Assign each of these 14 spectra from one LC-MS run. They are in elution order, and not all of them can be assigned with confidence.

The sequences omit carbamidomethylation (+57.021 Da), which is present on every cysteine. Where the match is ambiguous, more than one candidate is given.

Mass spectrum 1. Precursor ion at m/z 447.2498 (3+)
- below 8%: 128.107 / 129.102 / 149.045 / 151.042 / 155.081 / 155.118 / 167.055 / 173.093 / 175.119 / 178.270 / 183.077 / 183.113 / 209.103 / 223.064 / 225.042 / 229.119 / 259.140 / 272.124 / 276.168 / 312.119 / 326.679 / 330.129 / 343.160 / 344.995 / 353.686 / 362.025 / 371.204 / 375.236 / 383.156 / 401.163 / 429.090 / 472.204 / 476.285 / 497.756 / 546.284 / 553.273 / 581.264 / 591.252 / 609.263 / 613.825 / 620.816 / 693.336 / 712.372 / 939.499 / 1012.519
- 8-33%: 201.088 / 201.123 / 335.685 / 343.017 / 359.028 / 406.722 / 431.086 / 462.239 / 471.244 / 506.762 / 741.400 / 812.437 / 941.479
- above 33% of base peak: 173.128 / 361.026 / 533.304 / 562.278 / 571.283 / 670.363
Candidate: LSSLNLDNHAKK [weak]
Observed mass: 1338.728 Da
Peak identities:
| m/z | ion |
|---|---|
| 129.102 | y1-H2O |
| 173.128 | a2 |
| 183.113 | b2-H2O |
| 201.123 | b2 |
| 613.825 | y11^2 |
| 712.372 | y6 |
| 939.499 | y8 |

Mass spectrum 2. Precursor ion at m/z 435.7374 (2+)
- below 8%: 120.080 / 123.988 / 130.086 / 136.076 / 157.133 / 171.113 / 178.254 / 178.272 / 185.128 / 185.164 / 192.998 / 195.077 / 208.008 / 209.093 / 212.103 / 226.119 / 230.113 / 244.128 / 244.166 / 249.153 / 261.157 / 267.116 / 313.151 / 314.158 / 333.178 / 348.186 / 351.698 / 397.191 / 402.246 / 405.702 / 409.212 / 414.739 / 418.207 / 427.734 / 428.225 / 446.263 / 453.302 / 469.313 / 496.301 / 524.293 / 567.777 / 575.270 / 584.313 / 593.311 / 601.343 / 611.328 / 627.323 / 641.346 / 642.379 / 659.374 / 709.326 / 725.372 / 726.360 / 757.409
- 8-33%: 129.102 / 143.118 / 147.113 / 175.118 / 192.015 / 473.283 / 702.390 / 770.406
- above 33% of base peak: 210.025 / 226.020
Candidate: unknown
Observed mass: 869.460 Da

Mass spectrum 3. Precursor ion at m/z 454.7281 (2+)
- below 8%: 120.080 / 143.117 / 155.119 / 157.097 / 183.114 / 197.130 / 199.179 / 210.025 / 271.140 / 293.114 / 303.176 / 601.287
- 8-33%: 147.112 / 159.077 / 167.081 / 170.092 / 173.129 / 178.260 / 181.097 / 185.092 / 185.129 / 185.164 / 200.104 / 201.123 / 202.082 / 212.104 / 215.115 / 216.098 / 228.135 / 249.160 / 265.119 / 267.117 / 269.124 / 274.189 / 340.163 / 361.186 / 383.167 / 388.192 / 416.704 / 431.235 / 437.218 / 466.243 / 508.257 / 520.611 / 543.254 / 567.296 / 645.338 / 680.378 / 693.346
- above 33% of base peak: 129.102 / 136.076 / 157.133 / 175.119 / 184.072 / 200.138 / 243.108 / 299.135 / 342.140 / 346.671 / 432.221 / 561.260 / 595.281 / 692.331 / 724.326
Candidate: ALYEAGER [strong]
Observed mass: 907.442 Da
Peak identities:
| m/z | ion |
|---|---|
| 136.076 | Imm-Y |
| 157.133 | a2 |
| 175.119 | y1 |
| 185.129 | b2 |
| 361.186 | y3 |
| 432.221 | y4 |
| 543.254 | y5-H2O |
| 561.260 | y5 |
| 724.326 | y6 |

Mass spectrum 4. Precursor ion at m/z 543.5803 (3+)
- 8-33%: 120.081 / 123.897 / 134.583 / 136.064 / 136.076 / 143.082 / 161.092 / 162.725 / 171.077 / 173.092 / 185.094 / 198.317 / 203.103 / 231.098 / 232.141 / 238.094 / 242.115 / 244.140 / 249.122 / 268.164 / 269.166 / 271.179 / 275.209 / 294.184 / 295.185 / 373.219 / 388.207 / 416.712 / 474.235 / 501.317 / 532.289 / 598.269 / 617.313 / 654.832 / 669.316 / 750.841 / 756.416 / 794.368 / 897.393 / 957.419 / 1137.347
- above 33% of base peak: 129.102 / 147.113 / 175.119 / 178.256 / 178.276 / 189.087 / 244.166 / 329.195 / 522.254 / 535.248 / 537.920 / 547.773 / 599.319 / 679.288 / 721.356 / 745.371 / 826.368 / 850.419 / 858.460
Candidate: QYDQFGDDKSQAAR [strong]
Observed mass: 1627.719 Da
Peak identities:
| m/z | ion |
|---|---|
| 120.081 | Imm-F |
| 136.076 | Imm-Y |
| 175.119 | y1 |
| 388.207 | y7^2 |
| 474.235 | y9^2 |
| 532.289 | y5 |
| 537.920 | precursor-NH3^3 |
| 547.773 | y10^2 |
| 669.316 | y12^2 |
| 750.841 | y13^2 |

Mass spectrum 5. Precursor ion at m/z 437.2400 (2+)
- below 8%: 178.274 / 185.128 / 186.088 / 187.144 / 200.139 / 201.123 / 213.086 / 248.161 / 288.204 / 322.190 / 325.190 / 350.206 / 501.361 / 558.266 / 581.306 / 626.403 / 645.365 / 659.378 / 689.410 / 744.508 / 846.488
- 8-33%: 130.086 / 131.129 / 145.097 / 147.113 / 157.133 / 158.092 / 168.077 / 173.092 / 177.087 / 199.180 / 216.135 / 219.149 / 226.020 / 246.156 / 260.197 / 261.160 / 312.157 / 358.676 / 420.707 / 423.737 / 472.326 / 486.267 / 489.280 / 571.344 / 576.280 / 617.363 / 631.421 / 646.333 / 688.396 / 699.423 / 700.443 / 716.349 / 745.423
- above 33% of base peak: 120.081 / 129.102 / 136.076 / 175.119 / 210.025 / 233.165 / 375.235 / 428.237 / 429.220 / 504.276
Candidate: QGALESLR [strong]
Observed mass: 872.465 Da
Peak identities:
| m/z | ion |
|---|---|
| 158.092 | a2 |
| 168.077 | b2-H2O |
| 175.119 | y1 |
| 186.088 | b2 |
| 288.204 | y2 |
| 375.235 | y3 |
| 428.237 | precursor-H2O^2 |
| 486.267 | y4-H2O |
| 504.276 | y4 |
| 617.363 | y5 |
| 688.396 | y6 |
| 745.423 | y7 |

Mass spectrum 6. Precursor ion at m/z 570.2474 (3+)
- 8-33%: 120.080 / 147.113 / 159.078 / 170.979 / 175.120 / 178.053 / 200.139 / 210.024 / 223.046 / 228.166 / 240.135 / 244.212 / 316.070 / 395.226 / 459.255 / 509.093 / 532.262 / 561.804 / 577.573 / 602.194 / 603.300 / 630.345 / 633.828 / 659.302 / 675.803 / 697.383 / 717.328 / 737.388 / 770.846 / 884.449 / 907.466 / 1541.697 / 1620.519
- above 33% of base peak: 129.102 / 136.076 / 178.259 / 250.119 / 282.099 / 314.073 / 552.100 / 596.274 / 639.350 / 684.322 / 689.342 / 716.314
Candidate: no peptide assigned
Observed mass: 1707.720 Da

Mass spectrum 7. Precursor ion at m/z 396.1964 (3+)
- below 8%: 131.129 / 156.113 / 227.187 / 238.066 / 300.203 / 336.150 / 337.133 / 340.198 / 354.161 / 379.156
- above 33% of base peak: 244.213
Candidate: no reliable match
Observed mass: 1185.567 Da

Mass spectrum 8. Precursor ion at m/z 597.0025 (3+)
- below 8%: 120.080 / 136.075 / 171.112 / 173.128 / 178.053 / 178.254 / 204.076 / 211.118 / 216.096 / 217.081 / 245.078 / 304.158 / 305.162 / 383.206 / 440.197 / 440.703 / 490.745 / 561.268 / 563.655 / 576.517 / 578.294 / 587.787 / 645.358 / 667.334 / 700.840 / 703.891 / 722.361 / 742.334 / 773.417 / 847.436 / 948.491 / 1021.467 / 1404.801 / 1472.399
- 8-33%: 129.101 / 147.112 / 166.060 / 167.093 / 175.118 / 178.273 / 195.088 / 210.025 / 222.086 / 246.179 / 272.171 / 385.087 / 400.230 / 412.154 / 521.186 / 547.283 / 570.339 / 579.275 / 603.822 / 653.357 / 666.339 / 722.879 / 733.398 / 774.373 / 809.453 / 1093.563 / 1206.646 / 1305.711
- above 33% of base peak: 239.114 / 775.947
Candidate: THPGNRDLETPIIVVK [moderate]
Observed mass: 1787.986 Da
Peak identities:
| m/z | ion |
|---|---|
| 129.101 | y1-H2O |
| 147.112 | y1 |
| 173.128 | y3^2 |
| 211.118 | a2 |
| 239.114 | b2 |
| 246.179 | y2 |
| 561.268 | b10^2 |
| 666.339 | b12^2 |
| 722.879 | b13^2 |
| 775.947 | y14^2 |
Apparently also in the isolation window: DETNYGIPQR [z=2] - y1 175.118, b2 245.078, y3 400.230, y6 733.398, y7 847.436, y8 948.491

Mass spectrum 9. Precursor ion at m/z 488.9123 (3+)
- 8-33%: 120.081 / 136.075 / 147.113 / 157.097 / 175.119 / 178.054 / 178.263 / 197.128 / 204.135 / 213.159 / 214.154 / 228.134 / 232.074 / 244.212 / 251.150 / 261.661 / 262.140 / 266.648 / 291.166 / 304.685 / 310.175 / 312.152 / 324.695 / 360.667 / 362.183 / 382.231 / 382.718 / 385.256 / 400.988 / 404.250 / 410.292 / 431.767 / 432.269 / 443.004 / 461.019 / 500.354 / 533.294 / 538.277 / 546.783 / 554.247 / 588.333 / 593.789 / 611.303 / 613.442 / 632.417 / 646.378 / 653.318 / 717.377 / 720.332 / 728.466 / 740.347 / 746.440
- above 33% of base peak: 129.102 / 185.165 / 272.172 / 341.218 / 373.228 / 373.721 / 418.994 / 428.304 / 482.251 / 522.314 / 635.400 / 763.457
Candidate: not identified
Observed mass: 1463.715 Da
A peptide near this m/z would explain some peaks: LVQIHIPR [z=2] - y1 175.119, b2 213.159, y2 272.172, b3 341.218, y3 385.256, y4 522.314, y5 635.400, y6 763.457

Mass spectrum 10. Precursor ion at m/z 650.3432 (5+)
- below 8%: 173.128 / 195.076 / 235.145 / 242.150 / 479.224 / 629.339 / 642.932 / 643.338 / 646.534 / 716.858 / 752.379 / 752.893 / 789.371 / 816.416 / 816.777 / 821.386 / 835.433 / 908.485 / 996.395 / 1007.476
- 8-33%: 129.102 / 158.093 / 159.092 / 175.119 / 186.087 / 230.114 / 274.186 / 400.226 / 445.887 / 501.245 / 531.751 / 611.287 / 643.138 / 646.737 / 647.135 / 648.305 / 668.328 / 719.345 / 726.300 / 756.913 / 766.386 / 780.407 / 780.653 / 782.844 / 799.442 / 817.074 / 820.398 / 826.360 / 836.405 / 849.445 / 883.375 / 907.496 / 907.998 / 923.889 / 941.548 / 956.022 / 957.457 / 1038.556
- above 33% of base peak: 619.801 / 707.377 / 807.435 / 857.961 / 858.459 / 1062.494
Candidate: unassigned
Observed mass: 3246.680 Da

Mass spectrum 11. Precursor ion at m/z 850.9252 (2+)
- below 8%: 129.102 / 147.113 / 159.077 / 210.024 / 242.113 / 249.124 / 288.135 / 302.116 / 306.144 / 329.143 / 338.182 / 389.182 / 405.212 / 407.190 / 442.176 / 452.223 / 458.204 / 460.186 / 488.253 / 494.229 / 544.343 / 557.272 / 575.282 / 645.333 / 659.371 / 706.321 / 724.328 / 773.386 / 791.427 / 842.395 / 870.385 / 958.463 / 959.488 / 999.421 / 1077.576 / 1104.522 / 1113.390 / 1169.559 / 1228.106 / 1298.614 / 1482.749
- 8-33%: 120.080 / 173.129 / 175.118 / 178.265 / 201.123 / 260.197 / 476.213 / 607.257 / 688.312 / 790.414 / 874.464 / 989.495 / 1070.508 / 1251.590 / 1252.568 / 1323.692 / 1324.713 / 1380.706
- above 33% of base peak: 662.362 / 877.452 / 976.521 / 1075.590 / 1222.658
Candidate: unassigned
Observed mass: 1699.836 Da
A peptide near this m/z would explain some peaks: SIVNNGHSFNVEFDDSQDNAVLK [z=3] - y1 147.113, b2 201.123, y2 260.197, y5 544.343, y6 659.371, y8 874.464, y9 989.495, b10 1070.508, y10 1104.522, y11 1251.590, b12 1298.614

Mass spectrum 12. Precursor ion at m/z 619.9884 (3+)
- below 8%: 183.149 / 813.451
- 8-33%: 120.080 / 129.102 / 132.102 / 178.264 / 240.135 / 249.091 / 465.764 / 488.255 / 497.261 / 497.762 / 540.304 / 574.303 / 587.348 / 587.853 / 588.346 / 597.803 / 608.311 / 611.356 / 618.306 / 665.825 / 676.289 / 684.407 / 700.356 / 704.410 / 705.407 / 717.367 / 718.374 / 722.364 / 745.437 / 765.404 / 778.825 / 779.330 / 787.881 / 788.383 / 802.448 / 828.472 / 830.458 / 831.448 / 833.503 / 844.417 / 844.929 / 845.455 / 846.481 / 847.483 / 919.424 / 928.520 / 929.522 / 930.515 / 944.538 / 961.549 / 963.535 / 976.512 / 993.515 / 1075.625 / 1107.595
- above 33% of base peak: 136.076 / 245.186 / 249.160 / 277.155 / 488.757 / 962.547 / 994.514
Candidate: GLLMLDGQTWFQHRR [strong]
Observed mass: 1856.943 Da
Peak identities:
| m/z | ion |
|---|---|
| 120.080 | Imm-F |
| 608.311 | y9^2 |
| 665.825 | y10^2 |
| 722.364 | y11^2 |
| 787.881 | y12^2 |
| 788.383 | y12^2+i |
| 844.417 | y13^2 |

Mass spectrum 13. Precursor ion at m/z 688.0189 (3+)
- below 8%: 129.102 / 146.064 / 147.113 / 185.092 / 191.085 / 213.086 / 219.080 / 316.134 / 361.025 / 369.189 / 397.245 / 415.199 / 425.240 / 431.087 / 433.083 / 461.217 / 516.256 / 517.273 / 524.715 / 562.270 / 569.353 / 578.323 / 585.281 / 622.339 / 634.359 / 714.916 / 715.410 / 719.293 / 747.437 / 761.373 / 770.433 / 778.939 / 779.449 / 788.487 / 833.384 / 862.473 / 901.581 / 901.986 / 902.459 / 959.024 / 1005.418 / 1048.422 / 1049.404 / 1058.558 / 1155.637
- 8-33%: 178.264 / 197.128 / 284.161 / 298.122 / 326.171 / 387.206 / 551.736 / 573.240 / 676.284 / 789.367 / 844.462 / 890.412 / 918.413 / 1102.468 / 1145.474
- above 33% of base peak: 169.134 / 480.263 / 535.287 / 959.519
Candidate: no confident match
Observed mass: 2061.035 Da
A peptide near this m/z would explain some peaks: MSPVPDLVPGSFK [z=2] - y1 147.113, b2 219.080, b3 316.134, b4 415.199, y5 535.287, y6 634.359, y7 747.437, y8 862.473, y9 959.519, y11 1155.637

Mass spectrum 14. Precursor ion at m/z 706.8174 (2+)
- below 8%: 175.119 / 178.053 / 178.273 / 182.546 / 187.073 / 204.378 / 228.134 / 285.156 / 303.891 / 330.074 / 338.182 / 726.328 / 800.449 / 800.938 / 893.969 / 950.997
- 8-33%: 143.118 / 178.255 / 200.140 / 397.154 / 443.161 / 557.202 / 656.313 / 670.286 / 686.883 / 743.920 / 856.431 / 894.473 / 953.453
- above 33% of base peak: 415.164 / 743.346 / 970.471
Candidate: HSWQMPNGHYR [very weak]
Observed mass: 1411.620 Da
Peak identities:
| m/z | ion |
|---|---|
| 175.119 | y1 |
| 338.182 | y2 |
| 670.286 | b5 |
| 726.328 | y6-NH3 |
| 743.346 | y6 |

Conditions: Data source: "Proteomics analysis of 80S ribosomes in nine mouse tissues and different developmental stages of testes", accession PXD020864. The origin of the sample is Mus musculus. Recorded for this sample: material: kidney; time: adult; extract: 80S ribosome (monosome) proteins. Cleaved with trypsin. Fragment spectra were generated by HCD and measured on Orbitrap Fusion Lumos.